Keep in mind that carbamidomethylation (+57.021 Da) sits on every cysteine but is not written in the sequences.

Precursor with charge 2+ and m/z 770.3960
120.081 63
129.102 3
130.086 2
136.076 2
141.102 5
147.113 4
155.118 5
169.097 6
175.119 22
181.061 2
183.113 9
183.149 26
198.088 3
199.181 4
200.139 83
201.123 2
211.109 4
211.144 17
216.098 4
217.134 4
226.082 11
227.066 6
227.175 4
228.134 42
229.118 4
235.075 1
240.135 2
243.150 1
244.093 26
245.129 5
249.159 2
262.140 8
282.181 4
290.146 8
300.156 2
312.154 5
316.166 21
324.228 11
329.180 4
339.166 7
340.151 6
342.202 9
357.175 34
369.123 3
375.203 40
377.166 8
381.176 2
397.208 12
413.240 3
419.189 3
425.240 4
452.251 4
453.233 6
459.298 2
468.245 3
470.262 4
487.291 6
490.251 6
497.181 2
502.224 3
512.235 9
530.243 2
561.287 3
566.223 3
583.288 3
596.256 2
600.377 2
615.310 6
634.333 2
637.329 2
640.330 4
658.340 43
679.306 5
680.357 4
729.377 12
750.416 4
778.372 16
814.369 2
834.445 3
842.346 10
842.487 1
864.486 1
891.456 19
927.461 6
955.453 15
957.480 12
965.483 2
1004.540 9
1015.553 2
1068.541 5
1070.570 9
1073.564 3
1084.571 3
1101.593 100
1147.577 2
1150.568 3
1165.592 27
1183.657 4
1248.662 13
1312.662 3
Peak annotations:
* 120.081 = Imm-F
* 136.076 = Imm-Y
* 175.119 = y1
* 200.139 = a2
* 211.109 = b2-NH3
* 228.134 = b2
* 290.146 = y2
* 324.228 = PIL internal
* 375.203 = b3
* 419.189 = y3
* 487.291 = PILY internal
* 502.224 = y4-CH4SO
* 566.223 = y4
* 600.377 = PILYL internal
* 615.310 = y5-CH4SO
* 679.306 = y5
* 778.372 = y6-CH4SO
* 891.456 = y7-CH4SO
* 955.453 = y7
* 1004.540 = y8-CH4SO
* 1068.541 = y8
* 1101.593 = y9-CH4SO
* 1147.577 = y9-H2O
* 1165.592 = y9
* 1248.662 = y10-CH4SO
* 1312.662 = y10
Putative IDs:
#1 NLFPILYLM[+15.9949]EDR	confident, 99%
Mods: oxidation on M9
Chemical formula: C71H110N16O20S
Calculated monoisotopic mass: 1538.7803 Da
Precursor error: -1.9 ppm
Matched intensity: 52%
Bond coverage: 9 of 11
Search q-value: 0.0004

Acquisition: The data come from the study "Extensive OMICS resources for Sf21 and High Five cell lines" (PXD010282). Species listed for the study: Spodoptera frugiperda and Trichoplusia ni. Peptides were produced with trypsin as the protease. Fragment peaks have been charge-reduced to 1+ wherever their charge could be determined.